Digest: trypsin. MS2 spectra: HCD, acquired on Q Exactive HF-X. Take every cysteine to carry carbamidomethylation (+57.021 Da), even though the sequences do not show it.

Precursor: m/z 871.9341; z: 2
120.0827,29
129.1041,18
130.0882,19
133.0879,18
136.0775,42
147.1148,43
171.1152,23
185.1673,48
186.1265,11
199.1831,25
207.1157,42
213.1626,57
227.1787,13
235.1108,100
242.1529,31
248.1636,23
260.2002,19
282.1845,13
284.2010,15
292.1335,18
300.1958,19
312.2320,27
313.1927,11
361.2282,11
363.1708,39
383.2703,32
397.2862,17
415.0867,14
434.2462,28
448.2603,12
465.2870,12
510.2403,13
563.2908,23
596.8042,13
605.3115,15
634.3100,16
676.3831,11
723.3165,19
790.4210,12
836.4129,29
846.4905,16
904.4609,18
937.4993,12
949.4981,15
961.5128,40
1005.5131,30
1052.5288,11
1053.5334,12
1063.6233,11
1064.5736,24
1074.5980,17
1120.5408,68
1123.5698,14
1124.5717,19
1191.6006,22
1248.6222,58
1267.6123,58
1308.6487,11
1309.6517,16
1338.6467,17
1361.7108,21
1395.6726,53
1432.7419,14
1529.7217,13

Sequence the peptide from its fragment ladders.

Precursor: m/z 871.9341; charge: 2+; neutral mass: 1741.854 Da.

y series (read from the C-terminus; start 19.018, water plus a proton):
y1 147.1148: +128.0970 = K
y2 248.1636: +101.0488 = T
y3 434.2462: +186.0826 = W
y4 563.2908: +129.0446 = E
y6 790.4210: +227.1302 = a gap that may be A + R, or L/I + N, or Q + V (this step gives no order)
y7 904.4609: +114.0399 = N
y8 1005.5131: +101.0522 = T
y9 1120.5408: +115.0277 = a gap consistent with D
y10 1267.6123: +147.0715 = F
y11 1338.6467: +71.0344 = A
y12 1395.6726: +57.0259 = G
What remains between the final y ion and the whole peptide (MH+)? 347.19 = residues left unassigned

From these steps alone: (347.19 Da)GAF(115.0277 Da)TN(227.1302 Da)EWTK.

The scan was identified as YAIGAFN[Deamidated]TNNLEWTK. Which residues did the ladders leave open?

347.19: YAI, 347.185 by calculation
115.0277: N[Deamidated], 115.027 by calculation
227.1302: NL, 227.127 by calculation
The peptide's calculated mass is 1741.831 Da.

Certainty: 0.99
Fragment annotation: y1+ (147.1148); y2+ (248.1636); y3+ (434.2462); y4+ (563.2908); y6+ (790.4210); y7+ (904.4609); y8+ (1005.5131); y9+ (1120.5408); y10+ (1267.6123); y10++ (634.3100); y11+ (1338.6467); y12+ (1395.6726); b2+ (235.1108); y1-H2O+ (129.1041); y1-NH3+ (130.0882); b6-H2O+ (605.3115); a2+ (207.1157); int. IG (171.1152); int. AIG (242.1529); int. AIGA (313.1927); Imm-F (120.0827); Imm-Y (136.0775)